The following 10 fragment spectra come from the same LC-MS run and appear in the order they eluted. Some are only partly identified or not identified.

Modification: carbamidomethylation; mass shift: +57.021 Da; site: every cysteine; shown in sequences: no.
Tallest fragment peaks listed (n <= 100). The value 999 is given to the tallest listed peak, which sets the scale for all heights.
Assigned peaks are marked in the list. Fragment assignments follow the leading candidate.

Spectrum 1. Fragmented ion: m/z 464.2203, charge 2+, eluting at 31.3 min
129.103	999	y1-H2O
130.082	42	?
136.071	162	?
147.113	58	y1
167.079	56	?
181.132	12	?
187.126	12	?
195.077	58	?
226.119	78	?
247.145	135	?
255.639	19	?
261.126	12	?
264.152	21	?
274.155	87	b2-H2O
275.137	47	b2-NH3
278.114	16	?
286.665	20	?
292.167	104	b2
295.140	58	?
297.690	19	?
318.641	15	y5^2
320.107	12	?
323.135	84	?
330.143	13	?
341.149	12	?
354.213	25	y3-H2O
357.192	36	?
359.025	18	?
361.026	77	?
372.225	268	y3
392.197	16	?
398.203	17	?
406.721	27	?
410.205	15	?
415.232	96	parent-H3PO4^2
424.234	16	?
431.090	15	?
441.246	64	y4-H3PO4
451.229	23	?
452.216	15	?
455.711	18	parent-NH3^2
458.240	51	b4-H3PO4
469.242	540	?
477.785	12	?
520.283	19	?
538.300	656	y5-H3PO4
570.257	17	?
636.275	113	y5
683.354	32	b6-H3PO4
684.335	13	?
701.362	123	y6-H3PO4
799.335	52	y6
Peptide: KYPS[+79.9663]PQK, probability 99%
Monoisotopic mass: 926.4263 Da
Cleavages seen: 4 of 6

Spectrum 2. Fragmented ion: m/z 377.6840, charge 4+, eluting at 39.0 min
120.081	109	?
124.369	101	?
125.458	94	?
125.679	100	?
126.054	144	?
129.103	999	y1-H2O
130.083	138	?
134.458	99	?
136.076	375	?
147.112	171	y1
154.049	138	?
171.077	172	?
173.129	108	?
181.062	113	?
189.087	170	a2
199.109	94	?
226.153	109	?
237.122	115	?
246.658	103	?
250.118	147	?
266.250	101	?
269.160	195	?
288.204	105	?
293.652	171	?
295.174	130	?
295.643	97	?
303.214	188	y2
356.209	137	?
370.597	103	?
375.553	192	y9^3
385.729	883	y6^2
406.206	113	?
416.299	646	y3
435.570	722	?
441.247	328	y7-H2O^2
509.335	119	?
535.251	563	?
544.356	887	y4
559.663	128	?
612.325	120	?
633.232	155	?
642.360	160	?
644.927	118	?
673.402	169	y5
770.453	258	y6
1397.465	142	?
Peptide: SES[+79.9663]PKEPEQLRK, probability 85% / S[+79.9663]ESPKEPEQLRK, probability 15%
Monoisotopic mass: 1506.7079 Da
Cleavages seen: 7 of 11

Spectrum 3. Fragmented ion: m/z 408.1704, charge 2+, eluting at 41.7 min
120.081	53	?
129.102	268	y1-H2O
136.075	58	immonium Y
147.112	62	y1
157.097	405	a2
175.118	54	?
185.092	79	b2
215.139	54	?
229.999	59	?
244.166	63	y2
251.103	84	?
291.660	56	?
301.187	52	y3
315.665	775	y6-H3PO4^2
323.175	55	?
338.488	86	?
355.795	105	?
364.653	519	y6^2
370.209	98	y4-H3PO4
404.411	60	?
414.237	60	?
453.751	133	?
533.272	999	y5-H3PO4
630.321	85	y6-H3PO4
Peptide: SPYS[+79.9663]GPK, probability 98%
Monoisotopic mass: 814.3262 Da
Cleavages seen: 5 of 6

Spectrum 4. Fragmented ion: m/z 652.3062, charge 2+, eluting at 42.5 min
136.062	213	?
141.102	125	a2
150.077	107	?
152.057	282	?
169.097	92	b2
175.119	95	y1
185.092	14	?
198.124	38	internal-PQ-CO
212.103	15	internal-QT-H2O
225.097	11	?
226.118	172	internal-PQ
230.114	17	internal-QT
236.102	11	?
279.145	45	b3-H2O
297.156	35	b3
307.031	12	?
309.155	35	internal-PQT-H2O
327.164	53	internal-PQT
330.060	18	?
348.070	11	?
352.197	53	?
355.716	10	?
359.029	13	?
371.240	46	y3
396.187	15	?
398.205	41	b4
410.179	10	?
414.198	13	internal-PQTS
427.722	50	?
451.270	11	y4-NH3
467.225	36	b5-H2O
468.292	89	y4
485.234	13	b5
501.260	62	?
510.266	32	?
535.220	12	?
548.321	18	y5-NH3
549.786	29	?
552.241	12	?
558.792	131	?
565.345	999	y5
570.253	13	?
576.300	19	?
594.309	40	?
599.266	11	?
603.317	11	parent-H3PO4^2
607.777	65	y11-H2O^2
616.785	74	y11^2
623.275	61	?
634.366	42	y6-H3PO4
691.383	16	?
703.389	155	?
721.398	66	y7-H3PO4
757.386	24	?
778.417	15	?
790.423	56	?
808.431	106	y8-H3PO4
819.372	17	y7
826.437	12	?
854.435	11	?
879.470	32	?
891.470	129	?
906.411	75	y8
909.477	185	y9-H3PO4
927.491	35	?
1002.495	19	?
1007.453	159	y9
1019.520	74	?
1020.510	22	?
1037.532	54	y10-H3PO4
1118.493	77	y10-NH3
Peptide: APQTSSS[+79.9663]PPPVR, probability 95%
Monoisotopic mass: 1302.5969 Da
Cleavages seen: 9 of 11

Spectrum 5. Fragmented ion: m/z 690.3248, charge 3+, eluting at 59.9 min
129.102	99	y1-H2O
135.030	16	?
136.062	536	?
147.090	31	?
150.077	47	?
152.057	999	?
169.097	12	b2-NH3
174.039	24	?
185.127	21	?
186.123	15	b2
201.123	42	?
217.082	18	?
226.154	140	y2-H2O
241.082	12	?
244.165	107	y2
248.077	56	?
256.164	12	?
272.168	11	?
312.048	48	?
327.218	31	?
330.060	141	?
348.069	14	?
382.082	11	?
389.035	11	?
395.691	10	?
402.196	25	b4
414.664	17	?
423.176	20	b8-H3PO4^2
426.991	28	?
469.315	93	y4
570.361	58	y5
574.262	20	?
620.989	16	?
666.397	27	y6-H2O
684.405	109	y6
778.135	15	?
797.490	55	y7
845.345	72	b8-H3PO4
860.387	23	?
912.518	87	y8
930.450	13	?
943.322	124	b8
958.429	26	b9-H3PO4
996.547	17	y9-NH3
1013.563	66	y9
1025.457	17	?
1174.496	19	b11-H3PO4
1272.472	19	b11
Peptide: GKSES[+79.9663]QMDITDINTPKPK, probability 85% / GKS[+79.9663]ESQMDITDINTPKPK, probability 15%
Monoisotopic mass: 2067.9548 Da
Cleavages seen: 10 of 17

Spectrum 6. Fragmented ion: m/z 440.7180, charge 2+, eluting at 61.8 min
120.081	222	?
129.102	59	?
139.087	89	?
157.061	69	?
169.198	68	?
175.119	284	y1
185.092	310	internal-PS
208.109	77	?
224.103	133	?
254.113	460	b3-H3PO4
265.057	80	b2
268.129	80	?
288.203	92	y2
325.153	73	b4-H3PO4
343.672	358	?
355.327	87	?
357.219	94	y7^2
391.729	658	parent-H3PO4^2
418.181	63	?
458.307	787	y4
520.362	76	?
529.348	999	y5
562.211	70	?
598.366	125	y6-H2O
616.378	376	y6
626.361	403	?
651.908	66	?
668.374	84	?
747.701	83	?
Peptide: S[+79.9663]PSAGILR, probability 98%
Monoisotopic mass: 879.4215 Da
Cleavages seen: 6 of 7

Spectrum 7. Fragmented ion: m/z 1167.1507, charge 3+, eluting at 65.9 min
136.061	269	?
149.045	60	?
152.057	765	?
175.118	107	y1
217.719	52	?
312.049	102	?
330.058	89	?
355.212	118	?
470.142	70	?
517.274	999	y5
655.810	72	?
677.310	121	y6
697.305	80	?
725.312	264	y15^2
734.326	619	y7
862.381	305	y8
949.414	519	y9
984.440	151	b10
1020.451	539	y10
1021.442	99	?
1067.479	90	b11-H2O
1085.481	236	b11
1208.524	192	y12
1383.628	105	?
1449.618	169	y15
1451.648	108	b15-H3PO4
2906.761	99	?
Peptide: LQGTSSHSADTPEAS[+79.9663]LDSGEGPSGMASQGCPSASR, probability 50% / LQGTSSHSADTPEASLDS[+79.9663]GEGPSGMASQGCPSASR, probability 35%

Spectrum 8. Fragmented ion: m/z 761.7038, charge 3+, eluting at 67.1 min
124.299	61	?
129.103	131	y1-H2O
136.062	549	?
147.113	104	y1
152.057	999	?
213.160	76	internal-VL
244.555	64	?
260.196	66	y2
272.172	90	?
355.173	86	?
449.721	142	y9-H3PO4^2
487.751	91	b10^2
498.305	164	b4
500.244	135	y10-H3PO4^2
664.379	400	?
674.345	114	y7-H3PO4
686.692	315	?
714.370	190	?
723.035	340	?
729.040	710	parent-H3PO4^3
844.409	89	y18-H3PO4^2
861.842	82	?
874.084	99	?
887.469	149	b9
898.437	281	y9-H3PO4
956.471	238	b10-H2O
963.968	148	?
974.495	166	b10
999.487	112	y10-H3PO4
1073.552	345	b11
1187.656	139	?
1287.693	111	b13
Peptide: RLIDSSGSASVLTHSS[+79.9663]SGNSLK, probability 25% / RLIDSSGSASVLTHSSS[+79.9663]GNSLK, probability 25% / RLIDSSGSASVLTHSSSGNS[+79.9663]LK, probability 20% / RLIDSSGSASVLTHS[+79.9663]SSGNSLK, probability 15%

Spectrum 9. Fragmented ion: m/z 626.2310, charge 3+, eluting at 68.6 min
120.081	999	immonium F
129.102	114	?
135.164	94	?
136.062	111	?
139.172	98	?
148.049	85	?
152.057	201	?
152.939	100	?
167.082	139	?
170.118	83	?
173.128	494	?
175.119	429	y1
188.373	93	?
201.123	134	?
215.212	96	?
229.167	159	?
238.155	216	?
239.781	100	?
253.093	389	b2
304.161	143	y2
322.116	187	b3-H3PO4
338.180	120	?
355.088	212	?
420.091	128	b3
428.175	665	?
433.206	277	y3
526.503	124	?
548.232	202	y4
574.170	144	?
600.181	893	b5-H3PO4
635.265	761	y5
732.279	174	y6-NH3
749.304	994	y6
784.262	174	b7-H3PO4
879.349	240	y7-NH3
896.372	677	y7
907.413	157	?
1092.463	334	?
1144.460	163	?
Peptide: DHS[+79.9663]PT[+79.9663]PSVFNSDEER, probability 95%
Monoisotopic mass: 1875.6714 Da
Cleavages seen: 9 of 14

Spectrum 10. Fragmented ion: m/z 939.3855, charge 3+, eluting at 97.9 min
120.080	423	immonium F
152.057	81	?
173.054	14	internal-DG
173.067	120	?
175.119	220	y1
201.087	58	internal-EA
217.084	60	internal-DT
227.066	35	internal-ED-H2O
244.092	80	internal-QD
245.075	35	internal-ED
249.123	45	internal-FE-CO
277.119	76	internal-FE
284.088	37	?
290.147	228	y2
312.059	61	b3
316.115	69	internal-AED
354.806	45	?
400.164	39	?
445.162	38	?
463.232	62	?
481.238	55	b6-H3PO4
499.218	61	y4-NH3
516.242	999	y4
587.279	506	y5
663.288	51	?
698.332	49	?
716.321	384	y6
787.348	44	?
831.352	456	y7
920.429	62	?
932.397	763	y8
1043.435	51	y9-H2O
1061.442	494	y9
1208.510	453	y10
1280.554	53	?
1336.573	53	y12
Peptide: GSS[+79.9663]PGIQDTLEAEDGAFETDEAPEDR, probability 70% / GS[+79.9663]SPGIQDTLEAEDGAFETDEAPEDR, probability 15%

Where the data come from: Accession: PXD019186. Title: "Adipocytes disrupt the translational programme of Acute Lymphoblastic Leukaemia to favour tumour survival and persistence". The analysed material came from Homo sapiens. Sample conditions: strain: Nalm-6; material: leukaemia cells isolated from co-culture; health: acute lymphoblastic leukaemia; medium: RPMI 1640 with 10% FBS; extract: phosphopeptides (TiO2 enrichment). Cleaved with trypsin. The instrument was Q Exactive.